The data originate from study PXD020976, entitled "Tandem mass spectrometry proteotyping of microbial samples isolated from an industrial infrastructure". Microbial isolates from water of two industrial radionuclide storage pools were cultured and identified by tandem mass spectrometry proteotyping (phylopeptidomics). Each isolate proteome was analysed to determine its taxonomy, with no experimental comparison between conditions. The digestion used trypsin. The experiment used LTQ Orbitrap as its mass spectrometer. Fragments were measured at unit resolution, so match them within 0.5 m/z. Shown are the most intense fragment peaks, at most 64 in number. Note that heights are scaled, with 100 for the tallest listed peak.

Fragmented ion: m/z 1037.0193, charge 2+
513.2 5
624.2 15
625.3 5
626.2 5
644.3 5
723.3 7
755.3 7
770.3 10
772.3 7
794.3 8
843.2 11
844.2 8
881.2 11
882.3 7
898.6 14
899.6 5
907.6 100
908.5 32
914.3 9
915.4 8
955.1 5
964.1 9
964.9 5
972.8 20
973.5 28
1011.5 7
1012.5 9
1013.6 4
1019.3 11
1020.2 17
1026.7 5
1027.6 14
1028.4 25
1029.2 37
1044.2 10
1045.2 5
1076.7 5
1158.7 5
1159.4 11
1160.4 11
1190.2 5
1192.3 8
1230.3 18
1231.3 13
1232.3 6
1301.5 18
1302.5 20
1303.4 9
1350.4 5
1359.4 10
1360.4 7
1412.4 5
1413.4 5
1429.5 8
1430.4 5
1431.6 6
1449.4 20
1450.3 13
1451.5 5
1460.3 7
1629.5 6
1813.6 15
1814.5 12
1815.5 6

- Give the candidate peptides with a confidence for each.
    KMPSSLQAADYSAVSNYIK (99%)

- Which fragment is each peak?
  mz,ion
624.2,y5
625.3,y5 isotope
644.3,b6
723.3,y6
755.3,b7-NH3
772.3,b7
794.3,y7
843.2,b8
881.2,y8
882.3,y8 isotope
907.6,y17²⁺ or b17²⁺
914.3,b9
972.8,y18²⁺
1027.6,precursor-H2O²⁺
1029.2,b10
1044.2,y9
1045.2,y9 isotope
1159.4,y10
1192.3,b11
1230.3,y11
1231.3,y11 isotope
1301.5,y12
1350.4,b13
1412.4,y13-NH3
1413.4,y13-NH3 isotope
1429.5,y13
1430.4,y13 isotope
1431.6,b14-H2O
1449.4,b14
1450.3,b14 isotope
1629.5,y15
1813.6,y17 or b17